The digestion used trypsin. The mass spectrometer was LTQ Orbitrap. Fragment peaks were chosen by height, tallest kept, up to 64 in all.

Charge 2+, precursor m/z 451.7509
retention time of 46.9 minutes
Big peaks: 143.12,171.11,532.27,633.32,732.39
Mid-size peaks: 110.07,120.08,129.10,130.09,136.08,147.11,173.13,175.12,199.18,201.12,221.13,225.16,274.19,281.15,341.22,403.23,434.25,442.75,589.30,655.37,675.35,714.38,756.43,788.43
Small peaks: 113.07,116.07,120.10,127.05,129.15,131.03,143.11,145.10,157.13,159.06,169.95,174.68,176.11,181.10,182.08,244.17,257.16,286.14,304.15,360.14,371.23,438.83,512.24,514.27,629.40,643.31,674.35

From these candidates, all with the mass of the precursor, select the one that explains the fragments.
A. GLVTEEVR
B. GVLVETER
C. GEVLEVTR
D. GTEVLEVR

Chosen: A (GLVTEEVR). b and y ions with a match: 8 for A, 2 for B, 2 for C and 3 for D.

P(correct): 99%
Peak labels:
a2	143.12
b2	171.11
int. VT-CO	173.13
y1	175.12
int. VT	201.12
y2-NH3	257.16
y2	274.19
int. TEE	360.14
b4	371.23
y3	403.23
y4-H2O	514.27
y4	532.27
y5	633.32
y6-H2O	714.38
y6	732.39